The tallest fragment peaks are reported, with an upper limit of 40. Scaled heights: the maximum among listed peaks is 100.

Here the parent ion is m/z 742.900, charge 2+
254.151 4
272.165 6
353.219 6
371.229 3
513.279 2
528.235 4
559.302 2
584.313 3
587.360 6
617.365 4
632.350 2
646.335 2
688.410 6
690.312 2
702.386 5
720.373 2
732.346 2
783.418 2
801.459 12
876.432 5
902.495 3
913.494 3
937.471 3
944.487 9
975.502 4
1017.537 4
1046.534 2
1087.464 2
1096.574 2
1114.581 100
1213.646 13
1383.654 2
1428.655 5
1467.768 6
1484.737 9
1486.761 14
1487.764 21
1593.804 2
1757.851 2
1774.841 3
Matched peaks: 254.151 -> b(3)-H2O+, 272.165 -> b(3)+, 353.219 -> b(4)-H2O+, 371.229 -> b(4)+, 528.235 -> internal-PDTVD, 587.360 -> y(5)+, 702.386 -> y(6)+, 783.418 -> b(8)+, 801.459 -> y(7)+, 902.495 -> y(8)+, 1017.537 -> y(9)+, 1096.574 -> b(11)+, 1114.581 -> y(10)+, 1213.646 -> y(11)+
Rank 1: GITVPDTVDPTTLR
Confidence: 99%
Mods: none; Elemental formula: C64H109N17O23; Share of listed intensity explained: 59%; Bonds covered: 8 of 13; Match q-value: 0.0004

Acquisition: Taxonomy: Phytophthora nicotianae. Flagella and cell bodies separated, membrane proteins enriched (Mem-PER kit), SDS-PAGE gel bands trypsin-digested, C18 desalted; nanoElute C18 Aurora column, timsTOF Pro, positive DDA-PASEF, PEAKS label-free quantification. The peptides come from proteins digested with trypsin. Measurements were performed with timsTOF Pro as the instrument.